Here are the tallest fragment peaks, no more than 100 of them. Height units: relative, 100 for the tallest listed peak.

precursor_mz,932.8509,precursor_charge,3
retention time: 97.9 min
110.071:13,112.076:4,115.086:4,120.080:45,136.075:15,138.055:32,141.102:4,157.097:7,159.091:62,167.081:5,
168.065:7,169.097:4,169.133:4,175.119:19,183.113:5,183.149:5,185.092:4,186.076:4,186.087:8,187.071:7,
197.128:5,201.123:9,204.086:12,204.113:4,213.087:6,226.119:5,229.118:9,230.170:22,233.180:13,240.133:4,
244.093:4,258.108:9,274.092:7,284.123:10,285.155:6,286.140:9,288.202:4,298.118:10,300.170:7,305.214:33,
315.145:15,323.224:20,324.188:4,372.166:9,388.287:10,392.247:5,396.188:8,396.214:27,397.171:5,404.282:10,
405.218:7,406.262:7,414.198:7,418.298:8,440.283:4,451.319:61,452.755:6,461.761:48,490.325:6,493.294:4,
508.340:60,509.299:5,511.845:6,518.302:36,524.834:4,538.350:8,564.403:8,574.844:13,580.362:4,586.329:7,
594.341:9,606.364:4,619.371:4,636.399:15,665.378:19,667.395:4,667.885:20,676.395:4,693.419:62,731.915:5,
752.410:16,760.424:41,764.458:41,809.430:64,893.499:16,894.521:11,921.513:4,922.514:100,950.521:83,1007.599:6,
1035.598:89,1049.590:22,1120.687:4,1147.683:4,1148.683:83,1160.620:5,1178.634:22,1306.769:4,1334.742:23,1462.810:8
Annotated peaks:
y_1 +K[TMTpro] 451.319
y_2 +G 508.340
y_3 +Q 636.399
y_4 +G 693.419
y_5 +A 764.458
y_6 +E 893.499
y_7 +G 950.521
y_8 +V 1049.590
y_9 +E 1178.634
b_1 +[TMTpro]-T 406.262
b_2 +S 493.294
b_3 +T 594.341
b_4 +A 665.378
b_5 +S 752.410
b_6 +G 809.430
b_7 +L 922.514
b_8 +L 1035.598
b_9 +L 1148.683
b_11 +WQ 1462.810
y_3-NH3 619.371
y_4-NH3 676.395
y_9-H2O 1160.620
a_7 894.521
a_8 1007.599
a_9 1120.687
int GV 157.097
int QG 186.087
int GE 187.071
int VE-CO 201.123
int VE 229.118
int GEA 258.108
int QGV 285.155
int GVE 286.140
int LW 300.170
int WQ 315.145
int WQG 372.166
int QGVE 414.198
Imm-W 159.091
tag ion 305.214
Peptide call: [TMTpro]-TSTASGLLLWQGVEVGEAGQGK[TMTpro]
Assignment confidence: very high, 99%
Mods: a TMTpro tag on the N-terminus and a TMTpro tag on K22; Formula: C111[13C]14H204N28[15N]4O39; Matched intensity: 61%; Bond coverage: 19 of 21; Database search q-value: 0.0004; From protein: Basement membrane-specific heparan sulfate proteoglycan core protein (HSPG2, P98160); Protein's organism: Homo sapiens; Order not shown by the fragments: W10-Q11, G12-V13

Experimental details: Sample from Homo sapiens. Digested with trypsin. The measurements used Orbitrap Exploris 480 as the mass spectrometer and HCD for fragmentation.